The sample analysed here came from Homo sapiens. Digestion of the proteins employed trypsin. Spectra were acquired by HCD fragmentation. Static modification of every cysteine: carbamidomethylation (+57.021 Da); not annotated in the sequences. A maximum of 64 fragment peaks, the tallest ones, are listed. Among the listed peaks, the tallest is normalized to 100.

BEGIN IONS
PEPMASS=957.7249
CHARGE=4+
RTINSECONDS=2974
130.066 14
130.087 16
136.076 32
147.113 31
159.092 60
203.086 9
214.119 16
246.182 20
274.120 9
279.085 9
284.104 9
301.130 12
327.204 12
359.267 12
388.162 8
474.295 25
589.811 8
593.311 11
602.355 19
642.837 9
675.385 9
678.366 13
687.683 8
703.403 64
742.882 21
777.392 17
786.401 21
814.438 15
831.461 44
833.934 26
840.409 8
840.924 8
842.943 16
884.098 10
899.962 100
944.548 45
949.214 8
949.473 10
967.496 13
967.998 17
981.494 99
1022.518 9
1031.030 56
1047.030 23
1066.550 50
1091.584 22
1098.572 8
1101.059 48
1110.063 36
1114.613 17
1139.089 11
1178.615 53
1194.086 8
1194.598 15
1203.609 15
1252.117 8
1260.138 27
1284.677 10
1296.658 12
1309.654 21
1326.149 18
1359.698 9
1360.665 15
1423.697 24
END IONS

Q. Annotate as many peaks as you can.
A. {"147.113": "y1", "246.182": "y2", "359.267": "y3", "474.295": "y4", "602.355": "y5", "703.403": "y6", "831.461": "y7", "944.548": "y8", "1091.584": "y9", "1178.615": "y10", "589.811": "y10(2+)", "1309.654": "y11", "1423.697": "y12", "214.119": "b2", "327.204": "b3", "1098.572": "b9", "593.311": "b10(2+)", "1284.677": "b11", "642.837": "b11(2+)", "678.366": "b12(2+)", "742.882": "b13(2+)", "786.401": "b14(2+)", "842.943": "b15(2+)", "899.962": "b16(2+)", "981.494": "b17(2+)", "1031.030": "b18(2+)", "687.683": "b18(3+)", "1066.550": "b19(2+)", "1110.063": "b20(2+)", "884.098": "b23(3+)", "130.087": "y1-NH3", "814.438": "y7-NH3", "1114.613": "y10-CH4SO", "1359.698": "y12-CH4SO", "777.392": "b14-H2O(2+)", "833.934": "b15-H2O(2+)", "1022.518": "b18-NH3(2+)", "1101.059": "b20-H2O(2+)", "1194.598": "b21-NH3(2+)", "274.120": "internal SW", "301.130": "internal WN", "388.162": "internal SWN", "136.076": "Imm-Y", "159.092": "Imm-W"}

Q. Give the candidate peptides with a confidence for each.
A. VNLLYSRDHSVAESLNYVASWNMSM(+15.99)LQTQDLVK
Certainty: 99%

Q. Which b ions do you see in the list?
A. b2, b3, b9, b10, b11, b12, b13, b14, b15, b16, b17, b18, b19, b20 and b23.

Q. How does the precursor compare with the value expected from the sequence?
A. The mass error is +1.2 ppm, as the calculated m/z is 957.7237.

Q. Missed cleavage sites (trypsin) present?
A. 1 missed: after R7.

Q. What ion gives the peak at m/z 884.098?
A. Assignment for m/z 884.098: b23(3+), i.e. the first 23 residues (VNLLYSRDHSVAESLNYVASWNM), charge 3+.